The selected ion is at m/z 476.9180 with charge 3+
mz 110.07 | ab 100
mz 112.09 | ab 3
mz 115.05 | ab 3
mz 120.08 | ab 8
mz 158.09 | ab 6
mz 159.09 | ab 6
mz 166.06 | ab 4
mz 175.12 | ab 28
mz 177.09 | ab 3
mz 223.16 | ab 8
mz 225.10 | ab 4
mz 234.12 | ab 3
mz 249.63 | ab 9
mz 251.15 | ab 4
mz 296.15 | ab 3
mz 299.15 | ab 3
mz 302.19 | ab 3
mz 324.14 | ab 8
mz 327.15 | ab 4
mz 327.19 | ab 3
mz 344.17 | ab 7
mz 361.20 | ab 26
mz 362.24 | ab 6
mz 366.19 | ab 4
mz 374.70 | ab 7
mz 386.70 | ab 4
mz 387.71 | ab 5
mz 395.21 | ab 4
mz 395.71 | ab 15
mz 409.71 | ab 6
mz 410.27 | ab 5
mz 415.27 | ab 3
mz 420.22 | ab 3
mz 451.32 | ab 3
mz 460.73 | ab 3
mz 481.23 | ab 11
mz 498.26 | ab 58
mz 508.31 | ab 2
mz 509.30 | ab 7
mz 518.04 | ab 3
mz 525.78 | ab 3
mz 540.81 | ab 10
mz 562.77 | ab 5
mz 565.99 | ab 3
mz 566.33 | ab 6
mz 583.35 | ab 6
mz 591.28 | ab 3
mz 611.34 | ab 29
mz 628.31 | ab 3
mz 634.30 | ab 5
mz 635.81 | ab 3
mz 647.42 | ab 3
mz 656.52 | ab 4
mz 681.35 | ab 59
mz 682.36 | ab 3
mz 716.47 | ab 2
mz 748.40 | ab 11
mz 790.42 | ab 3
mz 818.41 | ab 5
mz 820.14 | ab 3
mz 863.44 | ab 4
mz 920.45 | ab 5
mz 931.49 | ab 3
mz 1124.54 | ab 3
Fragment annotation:
* 175.12 = y1
* 361.20 = y2
* 498.26 = y3
* 249.63 = y3^2+
* 611.34 = y4
* 748.40 = y5
* 374.70 = y5^2+
* 920.45 = y7
* 460.73 = y7^2+
* 362.24 = b1
* 509.30 = b2
* 566.33 = b3
* 681.35 = b4
* 818.41 = b5
* 409.71 = b5^2+
* 931.49 = b6
* 158.09 = y1-17
* 344.17 = y2-17
* 481.23 = y3-17
* 366.19 = y5-17^2+
* 525.78 = b7-18^2+
* 790.42 = a5
* 223.16 = internal HI-28
* 251.15 = internal HI
* 296.15 = internal HW-28
* 324.14 = internal HW
* 110.07 = imm. H
* 112.09 = imm. R-17
* 120.08 = imm. F
* 159.09 = imm. W
ID: [TMTpro]-GFGDHIHWR
Confidence in the match: almost certain, 99%
Next best: nothing close
Precursor mass error: -4.3 ppm; Bond coverage: 8 of 8; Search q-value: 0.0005; Neutral mass: 1427.732 Da

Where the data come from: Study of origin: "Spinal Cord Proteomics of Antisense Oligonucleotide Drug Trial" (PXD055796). The specimen is from Homo sapiens. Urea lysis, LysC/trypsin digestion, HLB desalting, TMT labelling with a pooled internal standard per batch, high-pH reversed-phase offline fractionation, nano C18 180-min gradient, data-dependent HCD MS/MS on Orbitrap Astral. Experimental condition: run type: fraction series; material: spinal cord tissue; extract: high-pH reversed-phase peptide fraction; fraction: 86. Proteins were proteolysed with trypsin. Spectra from Orbitrap Astral, fragmentation method HCD.